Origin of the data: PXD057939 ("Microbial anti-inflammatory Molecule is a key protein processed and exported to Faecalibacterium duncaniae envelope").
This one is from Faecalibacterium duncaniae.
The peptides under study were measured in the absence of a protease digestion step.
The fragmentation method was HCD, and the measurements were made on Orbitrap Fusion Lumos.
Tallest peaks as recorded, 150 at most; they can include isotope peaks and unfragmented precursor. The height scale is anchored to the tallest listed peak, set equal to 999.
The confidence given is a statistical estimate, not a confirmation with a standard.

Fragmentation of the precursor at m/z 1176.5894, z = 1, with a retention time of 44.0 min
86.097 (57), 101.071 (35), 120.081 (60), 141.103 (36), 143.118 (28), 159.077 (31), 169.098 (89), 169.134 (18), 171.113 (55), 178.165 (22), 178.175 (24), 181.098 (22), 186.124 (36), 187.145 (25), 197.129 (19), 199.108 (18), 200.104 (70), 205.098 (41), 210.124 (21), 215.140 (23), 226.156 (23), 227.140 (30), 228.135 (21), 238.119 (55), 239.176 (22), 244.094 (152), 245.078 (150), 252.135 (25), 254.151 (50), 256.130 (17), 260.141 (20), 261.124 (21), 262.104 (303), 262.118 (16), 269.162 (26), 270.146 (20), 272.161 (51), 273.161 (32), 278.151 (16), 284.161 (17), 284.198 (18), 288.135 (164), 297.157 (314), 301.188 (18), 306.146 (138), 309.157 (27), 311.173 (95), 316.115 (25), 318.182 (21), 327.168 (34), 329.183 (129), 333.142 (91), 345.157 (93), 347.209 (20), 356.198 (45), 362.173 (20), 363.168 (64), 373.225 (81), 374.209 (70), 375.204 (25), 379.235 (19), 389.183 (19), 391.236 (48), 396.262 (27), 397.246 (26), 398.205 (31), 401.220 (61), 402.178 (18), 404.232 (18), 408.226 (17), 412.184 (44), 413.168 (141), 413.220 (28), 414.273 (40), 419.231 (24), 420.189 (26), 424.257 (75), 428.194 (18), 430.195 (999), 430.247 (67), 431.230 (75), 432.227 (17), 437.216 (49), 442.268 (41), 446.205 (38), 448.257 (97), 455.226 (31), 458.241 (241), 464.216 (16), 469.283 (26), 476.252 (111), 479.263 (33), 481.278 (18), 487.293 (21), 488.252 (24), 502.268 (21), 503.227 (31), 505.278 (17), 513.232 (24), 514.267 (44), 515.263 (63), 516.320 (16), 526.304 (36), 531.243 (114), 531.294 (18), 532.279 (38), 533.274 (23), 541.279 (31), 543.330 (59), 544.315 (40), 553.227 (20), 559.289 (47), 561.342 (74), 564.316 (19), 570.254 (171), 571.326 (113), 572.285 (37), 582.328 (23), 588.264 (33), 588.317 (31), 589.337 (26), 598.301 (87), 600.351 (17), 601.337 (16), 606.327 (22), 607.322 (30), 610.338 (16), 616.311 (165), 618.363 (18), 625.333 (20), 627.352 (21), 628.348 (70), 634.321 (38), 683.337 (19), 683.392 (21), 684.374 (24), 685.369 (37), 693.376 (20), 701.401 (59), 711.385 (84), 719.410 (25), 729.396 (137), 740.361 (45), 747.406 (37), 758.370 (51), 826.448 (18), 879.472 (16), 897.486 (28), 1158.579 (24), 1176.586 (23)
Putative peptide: FGTIGIGTPAQD (near certain)
Formula: C52H81N13O18; Calculated monoisotopic mass: 1175.5823 Da; Error: -0.1 ppm; Backbone bonds with an ion: 9 of 11; From protein: Pepsin A (PGA, P00791); Location: 74-85; Species: Sus scrofa; Observed mass: 1175.582 Da; Order taken from the database: F1-G2, Q11-D12
Fragment assignments:
- y4, 430.195
- int. PAQ, 297.157
- y2, 262.104
- y6-18, 570.254
- y2-18, 244.094
- b3, 306.146
- b8-18, 729.396
- int. GTIG, 329.183
- y5, 531.243
- b6-18, 571.326
- b5, 476.252
- a5, 448.257
- y3, 333.142
- a6, 561.342
- b7-18, 628.348
- F immonium, 120.081
- L/I immonium, 86.097
- int. GTP-18, 238.119
- int. GTI, 272.161
- y8, 758.370
- int. GTI-18, 254.151
- a4, 391.236
- y8-18, 740.361
- y4-18, 412.184
- b2, 205.098
- b8, 747.406
- Q immonium, 101.071
- int. GTPA, 327.168
- y6, 588.264
- int. TPAQ, 398.205
- b10-18, 897.486
- b6, 589.337
- a8, 719.410
- int. TPA-18, 252.135
- b4, 419.231
- precursor-18, 1158.579
- precursor, 1176.586
- int. GIG, 228.135
- int. TPA, 270.146
- y7-18, 683.337
- b9-18, 826.448
- int. IGI, 284.198
- int. GTP, 256.130
- a3, 278.151